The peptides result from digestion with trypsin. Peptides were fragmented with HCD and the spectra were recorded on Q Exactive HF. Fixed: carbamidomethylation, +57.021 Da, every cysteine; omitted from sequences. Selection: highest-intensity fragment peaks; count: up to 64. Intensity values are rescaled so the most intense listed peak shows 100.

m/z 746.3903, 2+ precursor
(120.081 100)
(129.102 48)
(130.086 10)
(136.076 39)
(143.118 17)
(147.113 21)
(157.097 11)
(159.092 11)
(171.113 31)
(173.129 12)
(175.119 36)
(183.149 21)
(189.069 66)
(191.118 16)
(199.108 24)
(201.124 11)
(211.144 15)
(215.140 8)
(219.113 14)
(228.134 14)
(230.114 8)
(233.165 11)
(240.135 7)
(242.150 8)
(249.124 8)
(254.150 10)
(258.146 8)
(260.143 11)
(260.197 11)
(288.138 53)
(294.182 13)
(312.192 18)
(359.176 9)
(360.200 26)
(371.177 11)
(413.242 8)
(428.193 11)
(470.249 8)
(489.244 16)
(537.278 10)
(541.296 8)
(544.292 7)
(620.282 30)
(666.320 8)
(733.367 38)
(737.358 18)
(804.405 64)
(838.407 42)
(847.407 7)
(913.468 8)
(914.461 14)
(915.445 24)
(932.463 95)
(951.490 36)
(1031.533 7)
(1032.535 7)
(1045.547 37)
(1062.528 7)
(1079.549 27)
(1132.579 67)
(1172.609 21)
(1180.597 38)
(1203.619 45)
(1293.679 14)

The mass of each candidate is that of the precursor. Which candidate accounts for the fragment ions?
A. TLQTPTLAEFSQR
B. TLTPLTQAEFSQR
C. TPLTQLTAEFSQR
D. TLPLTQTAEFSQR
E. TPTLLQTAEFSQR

Option C: TPLTQLTAEFSQR.

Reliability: high, 99%
Assignments: 120.08: F immonium, 171.11: a2, 175.12: y1, 199.11: b2, 294.18: b3-H2O, 312.19: b3, 413.24: b4, 537.28: y4, 541.30: b5, 666.32: y5, 737.36: y6, 838.41: y7, 951.49: y8, 1062.53: y9-NH3, 1079.55: y9, 1180.60: y10, 1293.68: y11
Likely also present: MGVASIQALMEGQR, charge 2, m/z 745.88; its peaks: 189.07: b2, 288.14: b3, 359.18: b4, 360.20: y3, 489.24: y4, 620.28: y5, 733.37: y6, 804.41: y7, 932.46: y8, 1045.55: y9, 1132.58: y10, 1203.62: y11